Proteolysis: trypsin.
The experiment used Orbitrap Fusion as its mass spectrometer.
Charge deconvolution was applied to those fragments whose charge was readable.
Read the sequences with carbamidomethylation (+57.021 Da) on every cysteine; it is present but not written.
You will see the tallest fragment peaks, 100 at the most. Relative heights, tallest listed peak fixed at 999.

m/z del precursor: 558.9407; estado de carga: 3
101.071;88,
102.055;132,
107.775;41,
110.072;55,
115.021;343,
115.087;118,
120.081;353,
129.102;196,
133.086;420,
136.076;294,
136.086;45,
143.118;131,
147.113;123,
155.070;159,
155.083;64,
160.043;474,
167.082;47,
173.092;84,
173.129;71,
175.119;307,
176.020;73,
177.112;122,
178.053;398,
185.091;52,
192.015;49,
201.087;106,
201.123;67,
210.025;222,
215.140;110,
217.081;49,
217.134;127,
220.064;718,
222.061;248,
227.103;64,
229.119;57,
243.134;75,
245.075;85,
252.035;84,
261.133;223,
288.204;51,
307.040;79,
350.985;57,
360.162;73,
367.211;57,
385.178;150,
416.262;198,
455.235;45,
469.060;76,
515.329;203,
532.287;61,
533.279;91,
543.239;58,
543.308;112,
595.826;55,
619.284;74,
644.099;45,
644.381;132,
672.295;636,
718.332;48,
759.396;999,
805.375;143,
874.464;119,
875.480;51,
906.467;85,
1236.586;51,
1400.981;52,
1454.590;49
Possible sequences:
* AERGEEPFDEVQLR (99%)
Calculated monoisotopic mass: 1673.8009 Da
Bond coverage: 8 of 13
Order not shown by the fragments: A1-E2, R3-E6, D9-E10
Peak assignments: 101.071 immonium Q, 102.055 immonium E, 120.081 immonium F, 173.092 a2, 175.119 y1, 201.087 b2, 288.204 y2, 385.178 b7²⁺, 416.262 y3, 515.329 y4, 672.295 b6, 759.396 y6, 906.467 y7